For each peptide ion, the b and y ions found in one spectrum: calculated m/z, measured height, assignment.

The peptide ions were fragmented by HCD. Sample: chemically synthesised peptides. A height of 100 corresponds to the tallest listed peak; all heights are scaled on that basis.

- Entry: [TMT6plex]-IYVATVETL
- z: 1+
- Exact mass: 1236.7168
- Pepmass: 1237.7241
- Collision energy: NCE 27
343.254|24 (b1)
506.318|37 (b2)
605.386|73 (b3)
676.423|74 (b4)
777.471|75 (b5)
876.539|96 (b6)
1005.582|100 (b7)
1106.630|60 (b8)
$$$$

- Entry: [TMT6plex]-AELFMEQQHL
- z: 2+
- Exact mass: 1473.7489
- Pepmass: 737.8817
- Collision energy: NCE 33
269.161|100 (y2)
301.207|9 (b1)
397.219|6 (y3)
430.250|17 (b2)
525.278|4 (y4)
543.334|24 (b3)
654.321|5 (y5)
672.334|32 (b9(2+))
690.402|51 (b4)
785.361|3 (y6)
821.443|42 (b5)
932.429|3 (y7)
950.485|49 (b6)
1045.514|2 (y8)
1078.544|40 (b7)
1174.556|2 (y9)
1206.603|58 (b8)
$$$$

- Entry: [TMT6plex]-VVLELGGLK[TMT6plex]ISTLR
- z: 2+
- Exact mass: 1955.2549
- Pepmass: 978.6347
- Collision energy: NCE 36
175.119|48 (y1)
329.239|100 (b1)
428.307|80 (b2)
476.283|10 (y4)
541.391|42 (b3)
643.922|13 (y10(2+))
670.434|86 (b4)
684.455|11 (b9(2+))
783.518|26 (b5)
784.513|20 (b11(2+))
814.519|18 (y13(2+))
840.539|14 (b6)
891.579|11 (b13(2+))
1173.752|71 (y9)
1286.836|44 (y10)
1415.878|52 (y11)
1528.962|46 (y12)
1628.031|42 (y13)
$$$$

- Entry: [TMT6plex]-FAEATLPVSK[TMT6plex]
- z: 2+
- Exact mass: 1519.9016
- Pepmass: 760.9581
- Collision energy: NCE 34
376.276|16 (y1)
377.239|25 (b1)
448.276|17 (b2)
463.308|23 (y2)
562.376|3 (y3)
577.318|31 (b3)
648.355|22 (b4)
659.429|100 (y4)
749.403|38 (b5)
772.513|16 (y5)
862.487|36 (b6)
873.561|12 (y6)
944.598|12 (y7)
959.540|2 (b7)
1058.608|5 (b8)
1073.640|7 (y8)
1144.677|10 (y9)
$$$$

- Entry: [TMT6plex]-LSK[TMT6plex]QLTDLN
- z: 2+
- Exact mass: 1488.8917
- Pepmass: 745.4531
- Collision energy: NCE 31
343.254|3 (b1)
430.286|1 (b2)
458.305|5 (b4(2+))
514.847|8 (b5(2+))
565.371|9 (b6(2+))
622.884|100 (b7(2+))
679.426|29 (b8(2+))
915.603|1 (b4)
1028.687|1 (b5)
1147.652|4 (y8)
1244.761|2 (b7)
$$$$

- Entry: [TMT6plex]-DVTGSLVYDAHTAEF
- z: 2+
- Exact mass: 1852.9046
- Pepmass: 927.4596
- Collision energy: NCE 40
166.086|3 (y1)
345.197|52 (b1)
444.266|29 (b2)
545.313|20 (b3)
602.335|23 (b4)
604.273|4 (y5)
689.367|91 (b5)
694.356|3 (b11(2+))
744.880|3 (b12(2+))
802.451|100 (b6)
901.519|65 (b7)
1064.583|10 (b8)
1179.609|58 (b9)
1250.647|21 (b10)
$$$$

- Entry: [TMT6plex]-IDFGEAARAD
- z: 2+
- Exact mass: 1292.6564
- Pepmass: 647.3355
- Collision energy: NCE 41
134.045|4 (y1)
205.082|6 (y2)
343.254|18 (b1)
345.164|1 (y7(2+))
361.183|6 (y3)
432.220|6 (y4)
458.281|59 (b2)
476.212|2 (y9(2+))
503.257|32 (y5)
545.298|22 (b8(2+))
580.817|2 (b9(2+))
605.350|18 (b3)
662.371|33 (b4)
689.321|14 (y7)
791.414|77 (b5)
836.390|100 (y8)
862.451|39 (b6)
933.488|17 (b7)
951.417|25 (y9)
$$$$

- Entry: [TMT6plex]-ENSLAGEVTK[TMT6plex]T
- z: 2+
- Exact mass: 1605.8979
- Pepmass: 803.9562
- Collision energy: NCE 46
359.213|61 (b1)
473.256|57 (b2)
477.323|24 (y2)
560.288|100 (b3)
578.371|23 (y3)
673.372|59 (b4)
677.440|11 (y4)
744.409|42 (b5)
801.430|32 (b6)
863.504|12 (y6)
930.473|51 (b7)
934.541|8 (y7)
1029.541|6 (b8)
1130.589|4 (b9)
$$$$

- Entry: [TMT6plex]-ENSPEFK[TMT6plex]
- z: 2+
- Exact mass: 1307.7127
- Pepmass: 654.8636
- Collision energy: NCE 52
359.213|100 (b1)
376.276|54 (y1)
473.256|67 (b2)
523.344|34 (y2)
560.288|29 (b3)
652.387|7 (y3)
749.440|16 (y4)
786.383|4 (b5)
836.472|5 (y5)
$$$$

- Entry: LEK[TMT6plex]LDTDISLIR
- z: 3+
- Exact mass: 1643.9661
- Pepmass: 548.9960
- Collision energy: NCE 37
175.119|42 (y1)
243.134|22 (b2)
288.203|8 (y2)
300.700|17 (b3(2+))
301.205|5 (y5(2+))
401.287|8 (y3)
488.319|68 (y4)
600.392|73 (b3)
601.403|100 (y5)
701.927|52 (y10(2+))
713.476|6 (b4)
716.430|61 (y6)
766.448|20 (y11(2+))
817.478|84 (y7)
828.503|13 (b5)
932.505|70 (y8)
1044.578|9 (b7)
1045.589|14 (y9)
$$$$

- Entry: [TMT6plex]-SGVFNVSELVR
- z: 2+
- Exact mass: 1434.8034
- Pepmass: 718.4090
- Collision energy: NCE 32
175.119|100 (y1)
274.187|12 (y2)
317.202|28 (b1)
374.224|17 (b2)
387.271|44 (y3)
473.292|43 (b3)
603.346|12 (y5)
620.361|21 (b4)
702.414|8 (y6)
734.403|43 (b5)
816.457|16 (y7)
833.472|35 (b6)
920.504|13 (b7)
963.526|36 (y8)
1049.547|78 (b8)
1062.594|11 (y9)
1119.616|26 (y10)
1162.631|41 (b9)
1261.699|32 (b10)
$$$$

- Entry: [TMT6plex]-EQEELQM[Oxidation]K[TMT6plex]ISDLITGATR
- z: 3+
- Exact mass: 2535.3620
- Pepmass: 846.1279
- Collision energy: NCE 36
175.119|11 (y1)
276.167|1 (y2)
359.213|9 (b1)
404.225|3 (y4)
487.271|4 (b2)
505.273|4 (y5)
616.314|6 (b3)
618.357|3 (y6)
702.425|4 (y11(2+))
731.441|23 (y7)
745.357|11 (b4)
745.900|3 (b8(2+))
802.442|3 (b9(2+))
846.468|100 (y8)
858.441|7 (b5)
896.514|1 (y14(2+))
903.471|7 (b11(2+))
933.500|10 (y9)
960.013|2 (b12(2+))
961.035|2 (y15(2+))
986.499|6 (b6)
1016.555|2 (b13(2+))
1046.584|5 (y10)
1131.109|1 (b16(2+))
1181.632|2 (b17(2+))
$$$$

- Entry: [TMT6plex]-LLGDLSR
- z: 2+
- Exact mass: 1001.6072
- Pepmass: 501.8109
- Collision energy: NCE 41
175.119|53 (y1)
262.151|8 (y2)
343.254|32 (b1)
375.235|70 (y3)
456.338|14 (b2)
490.262|3 (y4)
513.360|12 (b3)
547.283|9 (y5)
628.387|100 (b4)
660.367|17 (y6)
741.471|9 (b5)
$$$$